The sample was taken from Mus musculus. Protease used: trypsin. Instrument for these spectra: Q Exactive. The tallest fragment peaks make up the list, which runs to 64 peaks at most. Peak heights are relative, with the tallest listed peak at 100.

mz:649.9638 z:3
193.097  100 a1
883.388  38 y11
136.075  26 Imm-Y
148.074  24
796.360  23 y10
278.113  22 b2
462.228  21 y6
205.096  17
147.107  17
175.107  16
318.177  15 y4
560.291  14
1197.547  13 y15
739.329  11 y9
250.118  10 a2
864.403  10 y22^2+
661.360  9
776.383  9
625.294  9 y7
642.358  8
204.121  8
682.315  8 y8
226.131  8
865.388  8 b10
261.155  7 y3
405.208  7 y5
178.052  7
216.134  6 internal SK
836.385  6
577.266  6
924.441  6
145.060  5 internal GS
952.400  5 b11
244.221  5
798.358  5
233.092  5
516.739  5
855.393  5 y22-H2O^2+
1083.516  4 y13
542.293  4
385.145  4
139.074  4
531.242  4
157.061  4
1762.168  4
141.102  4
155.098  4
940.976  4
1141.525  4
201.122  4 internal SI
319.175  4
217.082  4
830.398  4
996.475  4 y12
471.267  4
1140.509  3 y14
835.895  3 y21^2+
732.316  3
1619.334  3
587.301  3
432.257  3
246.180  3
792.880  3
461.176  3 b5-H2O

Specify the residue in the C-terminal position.
K, that is, lysine.

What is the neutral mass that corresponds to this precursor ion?
Result 1946.870 Da; calc: (m/z − 1.00728) × 3.

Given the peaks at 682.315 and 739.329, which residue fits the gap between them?
The gap equals 57.014 and corresponds to glycine (G), which has a residue mass of 57.021.

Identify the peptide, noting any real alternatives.
(cam)-YGSGGGSKGGSISGGGYGSGGGK, fairly confident, 85%; something unlisted, doubtful, 15%